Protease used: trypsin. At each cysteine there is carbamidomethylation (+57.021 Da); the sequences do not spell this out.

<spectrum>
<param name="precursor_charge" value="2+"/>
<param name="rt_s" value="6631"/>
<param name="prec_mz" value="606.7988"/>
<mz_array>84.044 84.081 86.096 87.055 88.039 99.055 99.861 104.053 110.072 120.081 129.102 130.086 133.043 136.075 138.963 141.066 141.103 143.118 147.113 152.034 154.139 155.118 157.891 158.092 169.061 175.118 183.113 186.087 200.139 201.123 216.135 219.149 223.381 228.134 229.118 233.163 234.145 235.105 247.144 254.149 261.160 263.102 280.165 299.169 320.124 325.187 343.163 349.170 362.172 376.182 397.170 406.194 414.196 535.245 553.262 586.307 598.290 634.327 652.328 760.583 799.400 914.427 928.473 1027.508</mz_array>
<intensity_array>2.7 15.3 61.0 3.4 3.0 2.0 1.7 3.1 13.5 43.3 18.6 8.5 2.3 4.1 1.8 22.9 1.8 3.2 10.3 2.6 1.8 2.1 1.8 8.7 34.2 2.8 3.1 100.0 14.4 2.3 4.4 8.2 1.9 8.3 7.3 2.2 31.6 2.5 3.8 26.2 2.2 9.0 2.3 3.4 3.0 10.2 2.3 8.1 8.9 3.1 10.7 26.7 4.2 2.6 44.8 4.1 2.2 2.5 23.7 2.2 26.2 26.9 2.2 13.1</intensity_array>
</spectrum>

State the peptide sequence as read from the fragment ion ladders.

Precursor m/z 606.7988 at 2+ works out to 1211.583 Da neutral mass.

y series (read from the C-terminus; start 19.018, water plus a proton):
y1 147.113: +128.095 = K
y2 234.145: +87.032 = S
y3 349.170: +115.025 = D
y4 406.194: +57.024 = G
y5 553.262: +147.068 = F
y6 652.328: +99.066 = V
y7 799.400: +147.072 = F
y8 914.427: +115.027 = D
y9 1027.508: +113.081 = L/I
Whole peptide (MH+) minus the last y ion: 185.08 = possibly A + N, or G + Q

b series, read from the N-terminus, starting from a proton (1.007):
b2 186.087: +185.080 = possibly A + N, or G + Q
b3 299.169: +113.082 = L/I
b4 414.196: +115.027 = D

These steps get as far as [gap 185.080]LDFVFGDSK, leaving the gaps open. I and L are not distinguished.

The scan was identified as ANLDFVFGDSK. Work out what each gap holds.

185.080: AN, 185.080 by calculation
The peptide's calculated mass is 1211.582 Da.

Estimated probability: 0.99
Marked peaks:
- 84.08: immonium K-NH3
- 86.10: immonium L/I
- 87.06: immonium N
- 88.04: immonium D
- 120.08: immonium F
- 129.10: y1-H2O
- 130.09: y1-NH3
- 147.11: y1
- 158.09: a2
- 169.06: b2-NH3
- 186.09: b2
- 200.14: int NL-CO
- 201.12: int LD-CO
- 216.14: y2-H2O
- 219.15: int FV-CO
- 228.13: int NL
- 229.12: int LD
- 234.15: y2
- 247.14: int FV
- 263.10: int DF
- 299.17: b3
- 320.12: int FGD
- 343.16: int NLD
- 349.17: y3
- 362.17: int DFV
- 397.17: b4-NH3
- 406.19: y4
- 414.20: b4
- 535.25: y5-H2O
- 553.26: y5
- 598.29: p-NH3++
- 634.33: y6-H2O
- 652.33: y6
- 799.40: y7
- 914.43: y8
- 1027.51: y9